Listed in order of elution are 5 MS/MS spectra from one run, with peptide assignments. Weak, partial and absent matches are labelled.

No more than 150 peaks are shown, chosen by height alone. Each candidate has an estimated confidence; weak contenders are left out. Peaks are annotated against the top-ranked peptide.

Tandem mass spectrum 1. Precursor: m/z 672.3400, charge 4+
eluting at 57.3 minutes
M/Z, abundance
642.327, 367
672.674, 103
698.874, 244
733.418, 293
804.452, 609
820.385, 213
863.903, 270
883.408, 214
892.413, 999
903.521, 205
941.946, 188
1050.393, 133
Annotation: 642.327 [y8++] | 698.874 [y9++] | 733.418 [b5] | 804.452 [b6] | 820.385 [y10++] | 863.903 [y11++] | 883.408 [y12-H2O++] | 892.413 [y12++] | 903.521 [b7] | 941.946 [y13++]
Best match: [TMTpro]-GVNTGAVGSY[Phospho]IYDRDPEGK[TMTpro]
Certainty: fair
Could also be: [TMTpro]-GVNTGAVGSYIY[Phospho]DRDPEGK[TMTpro] (speculative)
These differ only in where the modification sits.

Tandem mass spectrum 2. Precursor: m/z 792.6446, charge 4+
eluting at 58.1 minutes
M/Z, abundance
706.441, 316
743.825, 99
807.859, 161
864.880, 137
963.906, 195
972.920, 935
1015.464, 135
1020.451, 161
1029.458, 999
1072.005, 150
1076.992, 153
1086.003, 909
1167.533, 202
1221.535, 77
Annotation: 706.441 [y4] | 743.825 [b9++] | 807.859 [b10++] | 864.880 [b11++] | 963.906 [b13-H2O++] | 972.920 [b13++] | 1020.451 [b14-H2O++] | 1029.458 [b14++] | 1076.992 [b15-H2O++] | 1086.003 [b15++] | 1167.533 [b16++] | 1221.535 [b7]
Best match: [TMTpro]-NTDY[Phospho]TELHQQNTDLIYQTGPK[TMTpro]
Certainty: good

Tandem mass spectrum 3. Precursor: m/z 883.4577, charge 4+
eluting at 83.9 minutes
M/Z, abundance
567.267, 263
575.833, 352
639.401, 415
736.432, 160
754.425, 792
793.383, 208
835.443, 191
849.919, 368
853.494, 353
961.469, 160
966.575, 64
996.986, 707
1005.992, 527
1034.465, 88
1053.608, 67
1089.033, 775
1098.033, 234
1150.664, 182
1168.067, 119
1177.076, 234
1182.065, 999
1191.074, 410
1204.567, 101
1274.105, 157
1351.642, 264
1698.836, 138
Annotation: 575.833 [y8++] | 639.401 [y3] | 754.425 [y4] | 793.383 [b11++] | 849.919 [b12++] | 853.494 [y5] | 961.469 [b15-H2O++] | 966.575 [y6] | 996.986 [b16-H2O++] | 1005.992 [b16++] | 1034.465 [b6] | 1053.608 [y7] | 1089.033 [b18-H2O++] | 1098.033 [b18++] | 1150.664 [y8] | 1182.065 [b19-H2O++] | 1191.074 [b19++] | 1204.567 [b8] | 1274.105 [b21-H2O++] | 1351.642 [b9] | 1698.836 [b12]
Best match: [TMTpro]-AFPY[Phospho]GNVAFPHLPGSAPSWPSLVDTSK[TMTpro]
Certainty: firm

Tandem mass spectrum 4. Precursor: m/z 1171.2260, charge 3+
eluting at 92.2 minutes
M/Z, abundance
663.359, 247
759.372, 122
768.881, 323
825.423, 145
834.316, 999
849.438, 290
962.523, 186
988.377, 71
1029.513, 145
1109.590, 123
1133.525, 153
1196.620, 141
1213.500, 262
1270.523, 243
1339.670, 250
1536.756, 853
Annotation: 663.359 [y5] | 768.881 [y12++] | 825.423 [y13++] | 834.316 [b6] | 849.438 [y6] | 962.523 [y7] | 1109.590 [y8] | 1196.620 [y9] | 1213.500 [b11] | 1270.523 [b12] | 1339.670 [y27++] | 1536.756 [y12]
Best match: [Acetyl]-AAY[Phospho]SYRPGPGAGPGPAAGAALPDQSFLWNVFQR
Certainty: tentative
Could also be: [Acetyl]-AAYSY[Phospho]RPGPGAGPGPAAGAALPDQSFLWNVFQR (speculative); [Acetyl]-AAYS[Phospho]YRPGPGAGPGPAAGAALPDQSFLWNVFQR (speculative)
These differ only in where the modification sits.

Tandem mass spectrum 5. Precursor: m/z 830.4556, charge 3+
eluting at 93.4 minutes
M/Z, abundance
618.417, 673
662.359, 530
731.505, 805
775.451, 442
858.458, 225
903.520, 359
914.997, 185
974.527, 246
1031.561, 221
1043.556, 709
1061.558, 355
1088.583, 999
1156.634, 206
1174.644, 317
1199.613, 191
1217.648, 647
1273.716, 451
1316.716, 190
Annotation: 618.417 [b3] | 662.359 [y5] | 731.505 [b4] | 775.451 [y6] | 903.520 [y7] | 974.527 [b5] | 1031.561 [y8] | 1043.556 [b6-H2O] | 1061.558 [b6] | 1088.583 [y9] | 1156.634 [b7-H2O] | 1174.644 [b7] | 1199.613 [y10-NH3] | 1273.716 [b8]
Best match: [TMTpro]-ITVLY[Phospho]SLVQGQQLNPYLR
Certainty: firm

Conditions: The analysed material came from Homo sapiens. Conditions of this sample: strain: Cuto28 (ROS1 fusion lung adenocarcinoma cell line); material: cells. Protein digestion was performed with trypsin. Instrument used: Q Exactive.